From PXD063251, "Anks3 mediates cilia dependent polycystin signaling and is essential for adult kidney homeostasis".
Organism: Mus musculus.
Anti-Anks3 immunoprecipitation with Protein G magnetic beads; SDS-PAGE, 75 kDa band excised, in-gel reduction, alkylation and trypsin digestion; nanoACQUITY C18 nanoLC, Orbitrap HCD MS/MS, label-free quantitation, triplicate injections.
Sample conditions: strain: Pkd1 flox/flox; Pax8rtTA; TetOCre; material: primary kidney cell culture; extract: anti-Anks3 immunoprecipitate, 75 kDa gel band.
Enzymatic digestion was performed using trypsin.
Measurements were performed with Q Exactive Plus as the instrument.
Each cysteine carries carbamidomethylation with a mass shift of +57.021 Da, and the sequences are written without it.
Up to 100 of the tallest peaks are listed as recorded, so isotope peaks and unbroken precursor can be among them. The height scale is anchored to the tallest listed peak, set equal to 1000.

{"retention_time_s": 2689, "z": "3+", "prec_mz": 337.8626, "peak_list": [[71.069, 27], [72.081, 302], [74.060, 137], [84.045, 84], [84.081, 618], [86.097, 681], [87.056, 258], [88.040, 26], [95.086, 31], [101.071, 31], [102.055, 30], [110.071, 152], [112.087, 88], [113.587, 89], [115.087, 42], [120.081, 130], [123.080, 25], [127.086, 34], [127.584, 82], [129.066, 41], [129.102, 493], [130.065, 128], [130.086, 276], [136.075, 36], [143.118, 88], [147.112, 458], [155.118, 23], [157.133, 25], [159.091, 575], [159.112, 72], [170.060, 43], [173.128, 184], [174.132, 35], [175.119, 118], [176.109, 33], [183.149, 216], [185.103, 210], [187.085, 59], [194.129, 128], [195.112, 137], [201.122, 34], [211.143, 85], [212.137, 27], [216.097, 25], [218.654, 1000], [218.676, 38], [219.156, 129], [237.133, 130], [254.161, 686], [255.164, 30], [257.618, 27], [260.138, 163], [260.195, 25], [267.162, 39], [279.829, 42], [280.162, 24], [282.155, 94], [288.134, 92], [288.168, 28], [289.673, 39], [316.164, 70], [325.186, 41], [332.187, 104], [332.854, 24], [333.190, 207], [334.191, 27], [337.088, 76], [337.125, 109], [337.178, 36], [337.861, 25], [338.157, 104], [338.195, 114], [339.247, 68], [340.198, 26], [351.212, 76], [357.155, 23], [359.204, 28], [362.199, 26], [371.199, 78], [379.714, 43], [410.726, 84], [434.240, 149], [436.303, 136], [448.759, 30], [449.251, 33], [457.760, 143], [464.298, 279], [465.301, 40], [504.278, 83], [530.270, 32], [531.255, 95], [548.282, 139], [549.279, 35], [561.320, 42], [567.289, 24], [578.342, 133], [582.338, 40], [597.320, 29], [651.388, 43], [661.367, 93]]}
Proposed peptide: PRPLNTWK (0.99)
Molecular formula: C47H74N14O11
Calculated monoisotopic mass: 1010.5661 Da
Precursor error: -0.2 ppm
Explained intensity: 60%
Backbone bonds with an ion: 7 of 7
Observed mass: 1010.566 Da
Residues the ladder does not order: none
Peak annotations: 74.060 is y1²⁺; 84.081 is imm. K-NH3; 86.097 is imm. L/I; 87.056 is imm. N; 112.087 is imm. R-NH3; 127.584 is b2²⁺; 129.102 is y1-H2O; 130.086 is y1-NH3; 147.112 is y1; 159.091 is imm. W; 176.109 is b3²⁺; 183.149 is PL-CO internal; 211.143 is PL internal; 216.097 is NT internal; 237.133 is b2-NH3; 254.161 is b2; 255.164 is b2+i; 260.138 is TW-CO internal; 288.134 is TW internal; 289.673 is b5²⁺; 316.164 is y2-NH3; 325.186 is PLN internal; 332.187 is p-NH3³⁺; 333.190 is y2; 334.191 is y2+i; 337.861 is p³⁺; 340.198 is b6²⁺; 351.212 is b3; 371.199 is y6-NH3²⁺; 379.714 is y6²⁺; 434.240 is y3; 436.303 is a4; 448.759 is y7-H2O²⁺; 449.251 is y7-NH3²⁺; 457.760 is y7²⁺; 464.298 is b4; 465.301 is b4+i; 530.270 is y4-H2O; 531.255 is y4-NH3; 548.282 is y4; 578.342 is b5; 661.367 is y5